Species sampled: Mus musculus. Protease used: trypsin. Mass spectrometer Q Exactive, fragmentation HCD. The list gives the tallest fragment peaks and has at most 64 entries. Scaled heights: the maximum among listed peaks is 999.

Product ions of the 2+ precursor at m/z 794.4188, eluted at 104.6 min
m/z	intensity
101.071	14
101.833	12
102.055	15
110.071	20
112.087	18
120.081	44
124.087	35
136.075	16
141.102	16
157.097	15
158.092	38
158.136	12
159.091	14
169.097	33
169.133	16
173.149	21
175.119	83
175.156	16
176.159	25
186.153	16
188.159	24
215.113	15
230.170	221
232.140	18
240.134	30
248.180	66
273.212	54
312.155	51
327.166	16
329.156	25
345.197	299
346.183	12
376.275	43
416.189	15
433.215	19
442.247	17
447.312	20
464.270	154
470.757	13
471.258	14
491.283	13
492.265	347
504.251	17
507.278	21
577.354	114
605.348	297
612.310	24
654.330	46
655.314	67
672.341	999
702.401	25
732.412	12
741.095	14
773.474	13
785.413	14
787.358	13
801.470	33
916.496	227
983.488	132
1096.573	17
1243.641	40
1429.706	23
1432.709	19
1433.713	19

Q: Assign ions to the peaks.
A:
y1+ +R: 175.119
y2+ +G: 232.140
y3+ +N: 346.183
y4+ +S: 433.215
y5+ +A: 504.251
y7+ +PA: 672.341
y10+ +PVD: 983.488
y11+ +L: 1096.573
y12+ +F: 1243.641
b1+ +[+229.1629]-D: 345.197
b2+ +F: 492.265
b3+ +L: 605.348
b4+ +P: 702.401
b5+ +V: 801.470
b6+ +D: 916.496
y1-NH3+: 158.092
y2-NH3+: 215.113
y3-NH3+: 329.156
y4-NH3+: 416.189
y7-H2O+: 654.330
y7-NH3+: 655.314
a2+: 464.270
a3+: 577.354
a5+: 773.474
precursor-H2O++: 785.413
int. PA-CO: 141.102
int. PA: 169.097
int. PAA: 240.134
int. PVD: 312.155
int. PAAS: 327.166
imm. R-NH3: 112.087
imm. F: 120.081
cleaved tag: 230.170

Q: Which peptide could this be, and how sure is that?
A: [+229.1629]-DFLPVDPAASNGR
Chance of being right: 0.99
Other contenders: none close

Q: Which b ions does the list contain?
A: b1, b2, b3, b4, b5 and b6.

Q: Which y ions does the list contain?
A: y1, y2, y3, y4, y5, y7, y10, y11 and y12.